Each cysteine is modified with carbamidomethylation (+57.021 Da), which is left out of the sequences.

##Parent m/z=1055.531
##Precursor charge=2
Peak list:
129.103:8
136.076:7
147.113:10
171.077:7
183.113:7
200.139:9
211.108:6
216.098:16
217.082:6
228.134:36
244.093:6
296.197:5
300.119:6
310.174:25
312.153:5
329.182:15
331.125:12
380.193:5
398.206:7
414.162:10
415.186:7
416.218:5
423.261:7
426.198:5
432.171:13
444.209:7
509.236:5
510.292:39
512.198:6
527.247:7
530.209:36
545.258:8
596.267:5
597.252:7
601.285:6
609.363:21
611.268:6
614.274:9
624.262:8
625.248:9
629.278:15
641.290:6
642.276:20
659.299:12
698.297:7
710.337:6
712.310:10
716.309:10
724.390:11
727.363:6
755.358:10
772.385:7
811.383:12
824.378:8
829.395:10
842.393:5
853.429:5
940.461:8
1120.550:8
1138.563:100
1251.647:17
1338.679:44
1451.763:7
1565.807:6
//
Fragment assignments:
y1 +K	147.11
y2 +Y	310.17
y3 +L	423.26
y4 +S	510.29
y5 +V	609.36
y6 +D	724.39
y7 +E	853.43
y8 +S	940.46
y10 +PT	1138.56
y11 +L	1251.65
y12 +S	1338.68
y13 +I	1451.76
y14 +N	1565.81
b2 +LN	228.13
b3 +T	329.18
b4 +S	416.22
b5 +E	545.26
b6 +N	659.30
b7 +I	772.39
y1-18	129.10
y10-18	1120.55
b2-17	211.11
b3-17	312.15
b4-18	398.21
b5-18	527.25
b6-18	641.29
b6-17	642.28
b7-17	755.36
b8-17	842.39
a2	200.14
int. NT	216.10
int. SE	217.08
int. EN	244.09
int. SEN	331.13
int. PTSE	415.19
int. NTSE	432.17
int. SENI	444.21
int. PTSED	530.21
int. PTSEDV	629.28
immonium Y	136.08
Sequence: LNTSENISLPTSEDVSLYK [99%]
Mods: none
Molecular formula: C91H148N22O35
Monoisotopic mass: 2109.0477 Da
Backbone bonds with an ion: 16 of 18

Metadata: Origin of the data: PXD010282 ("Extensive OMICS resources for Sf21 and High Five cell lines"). Organisms in this study: Spodoptera frugiperda and Trichoplusia ni. Conditions of this sample: strain: Sf21; material: cells; extract: tryptic peptides, high pH reversed-phase prefractionated; method: MaxQuant Andromeda peak list, HCD FTMS. Peptides were generated by digestion with trypsin. Fragment m/z values are singly charged equivalents where a charge could be assigned, and as recorded otherwise.